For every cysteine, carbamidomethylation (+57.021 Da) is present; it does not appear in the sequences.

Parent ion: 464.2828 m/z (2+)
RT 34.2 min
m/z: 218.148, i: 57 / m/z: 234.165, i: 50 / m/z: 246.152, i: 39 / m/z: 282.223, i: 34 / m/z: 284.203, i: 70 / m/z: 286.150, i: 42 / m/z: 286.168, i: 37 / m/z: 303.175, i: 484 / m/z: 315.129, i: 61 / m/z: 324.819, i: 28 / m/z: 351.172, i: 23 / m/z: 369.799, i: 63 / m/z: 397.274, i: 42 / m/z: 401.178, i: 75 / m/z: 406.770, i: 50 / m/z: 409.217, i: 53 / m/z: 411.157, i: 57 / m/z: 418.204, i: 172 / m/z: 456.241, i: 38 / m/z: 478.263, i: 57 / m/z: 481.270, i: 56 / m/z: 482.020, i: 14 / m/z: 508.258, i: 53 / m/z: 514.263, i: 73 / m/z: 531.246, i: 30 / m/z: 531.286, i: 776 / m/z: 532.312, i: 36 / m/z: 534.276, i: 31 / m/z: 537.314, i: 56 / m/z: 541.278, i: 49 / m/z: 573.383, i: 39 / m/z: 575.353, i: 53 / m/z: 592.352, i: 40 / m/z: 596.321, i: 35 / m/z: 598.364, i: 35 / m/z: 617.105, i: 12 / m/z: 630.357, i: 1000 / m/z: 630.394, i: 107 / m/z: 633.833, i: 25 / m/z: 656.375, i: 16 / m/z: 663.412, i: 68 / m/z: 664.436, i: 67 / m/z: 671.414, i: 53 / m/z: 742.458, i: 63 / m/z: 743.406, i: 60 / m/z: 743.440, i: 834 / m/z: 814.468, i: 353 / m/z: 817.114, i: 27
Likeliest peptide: LALVLDGAR
ID confidence: 99%
Precursor error: -4.2 ppm | Explained intensity: 70% | Bond coverage: 7 of 8 | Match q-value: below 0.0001 | Source protein: Ribonuclease D (rnd, A0A0H3CAA2) | Position in protein: 368-376 | Species: Caulobacter vibrioides | Neutral mass: 926.551 Da | Cleavage: one end was not made by the enzyme | Order not shown by the fragments: A8-R9
Ions assigned: 246.152 is y2, 303.175 is y3, 418.204 is y4, 531.286 is y5, 630.357 is y6, 743.440 is y7, 814.468 is y8, 397.274 is b4, 286.150 is y3-NH3, 401.178 is y4-NH3, 514.263 is y5-NH3

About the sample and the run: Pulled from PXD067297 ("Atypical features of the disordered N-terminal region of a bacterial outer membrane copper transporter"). The sample is from Caulobacter vibrioides NA1000. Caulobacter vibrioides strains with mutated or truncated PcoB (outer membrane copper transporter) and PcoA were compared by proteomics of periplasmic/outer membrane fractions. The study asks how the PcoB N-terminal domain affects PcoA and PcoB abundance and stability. The peptides result from digestion with trypsin. Measured on timsTOF Pro.